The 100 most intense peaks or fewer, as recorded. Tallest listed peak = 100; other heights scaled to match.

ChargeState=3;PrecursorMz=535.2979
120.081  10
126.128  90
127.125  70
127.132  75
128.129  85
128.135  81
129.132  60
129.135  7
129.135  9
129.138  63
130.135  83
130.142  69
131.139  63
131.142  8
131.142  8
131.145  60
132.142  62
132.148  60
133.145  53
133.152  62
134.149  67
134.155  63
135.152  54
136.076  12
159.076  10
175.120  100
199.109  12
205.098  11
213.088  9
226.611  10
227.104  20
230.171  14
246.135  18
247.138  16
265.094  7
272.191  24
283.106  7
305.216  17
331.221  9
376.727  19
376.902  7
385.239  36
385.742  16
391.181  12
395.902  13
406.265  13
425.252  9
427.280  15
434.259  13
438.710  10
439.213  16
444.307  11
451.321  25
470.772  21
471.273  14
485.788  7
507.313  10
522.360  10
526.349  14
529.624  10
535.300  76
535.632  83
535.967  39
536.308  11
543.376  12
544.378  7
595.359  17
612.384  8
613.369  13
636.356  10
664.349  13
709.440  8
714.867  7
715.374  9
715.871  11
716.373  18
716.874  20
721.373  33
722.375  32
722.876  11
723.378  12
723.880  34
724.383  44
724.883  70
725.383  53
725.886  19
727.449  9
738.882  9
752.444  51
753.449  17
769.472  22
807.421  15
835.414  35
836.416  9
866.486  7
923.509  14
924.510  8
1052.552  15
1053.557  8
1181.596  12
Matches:
1. (tmtpro)-TEEGNPEVLRR - high
PTMs: a TMTpro tag on the N-terminus | Molecular formula: C61[13C]7H115N19[15N]2O23 | Monoisotopic mass: 1602.8650 Da | Matched intensity: 78% | Order not shown by the fragments: P6-E7
Peak assignments: 126.128 [reporter ion], 127.125 [reporter ion], 127.132 [reporter ion], 128.129 [reporter ion], 128.135 [reporter ion], 129.132 [reporter ion], 129.135 [reporter ion], 129.135 [reporter ion], 129.138 [reporter ion], 130.135 [reporter ion], 130.142 [reporter ion], 131.139 [reporter ion], 131.142 [reporter ion], 131.142 [reporter ion], 131.145 [reporter ion], 132.142 [reporter ion], 132.148 [reporter ion], 133.145 [reporter ion], 133.152 [reporter ion], 134.149 [reporter ion], 134.155 [reporter ion], 135.152 [reporter ion], 175.120 [y1], 199.109 [internal PE-28], 227.104 [internal PE], 272.191 [y4(2+)], 305.216 [whole tag], 331.221 [y2], 376.727 [y6-17(2+)], 385.239 [y6(2+)], 385.742 [y6(2+) isotope], 406.265 [b1], 427.280 [y3-17], 444.307 [y3], 470.772 [y8(2+)], 471.273 [y8(2+) isotope], 507.313 [a2], 526.349 [y4-17], 529.624 [parent-17(3+)], 535.300 [parent(3+)], 535.632 [parent(3+) isotope], 535.967 [parent(3+) 2nd isotope], 543.376 [y4], 544.378 [y4 isotope], 595.359 [internal PEVLR], 636.356 [a3], 664.349 [b3], 721.373 [b4], 722.375 [b4 isotope], 723.378 [b4 2nd isotope], 752.444 [y6-17], 753.449 [y6-17 isotope], 769.472 [y6], 807.421 [a5], 835.414 [b5], 836.416 [b5 isotope], 866.486 [y7-17], 923.509 [y8-17], 924.510 [y8-17 isotope], 1052.552 [y9-17], 1053.557 [y9-17 isotope], 1181.596 [y10-17]

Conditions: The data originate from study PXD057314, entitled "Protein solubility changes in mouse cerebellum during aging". Sample origin: Mus musculus. Recorded for this sample: run type: fraction series; material: cerebellum; fraction: 30. Proteins were cut into peptides with trypsin. Acquisition: HCD on Orbitrap Exploris 480.